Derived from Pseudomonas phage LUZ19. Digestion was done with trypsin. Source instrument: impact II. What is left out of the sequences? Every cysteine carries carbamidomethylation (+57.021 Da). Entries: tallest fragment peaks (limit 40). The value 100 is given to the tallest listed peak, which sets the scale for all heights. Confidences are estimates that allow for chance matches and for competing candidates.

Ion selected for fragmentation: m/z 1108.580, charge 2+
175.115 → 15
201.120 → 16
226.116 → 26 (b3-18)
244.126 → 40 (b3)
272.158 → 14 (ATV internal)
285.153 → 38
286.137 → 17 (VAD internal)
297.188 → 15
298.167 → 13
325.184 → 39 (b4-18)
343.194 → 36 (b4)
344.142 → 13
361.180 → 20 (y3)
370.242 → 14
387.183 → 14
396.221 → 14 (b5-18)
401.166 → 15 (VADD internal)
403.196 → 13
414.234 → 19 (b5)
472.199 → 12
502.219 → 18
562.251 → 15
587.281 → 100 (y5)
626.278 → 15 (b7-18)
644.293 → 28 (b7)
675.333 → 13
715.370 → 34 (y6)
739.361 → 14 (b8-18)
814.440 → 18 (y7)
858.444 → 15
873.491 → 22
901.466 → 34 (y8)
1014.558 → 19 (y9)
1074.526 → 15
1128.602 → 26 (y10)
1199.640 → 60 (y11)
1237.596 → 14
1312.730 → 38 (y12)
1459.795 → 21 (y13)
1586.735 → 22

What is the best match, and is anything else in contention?
  AATVADDLFIANLSVKPEADR	0.99

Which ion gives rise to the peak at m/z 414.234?
The ion b5 gives the peak at m/z 414.234; it corresponds to the first 5 residues (AATVA), charge 1+.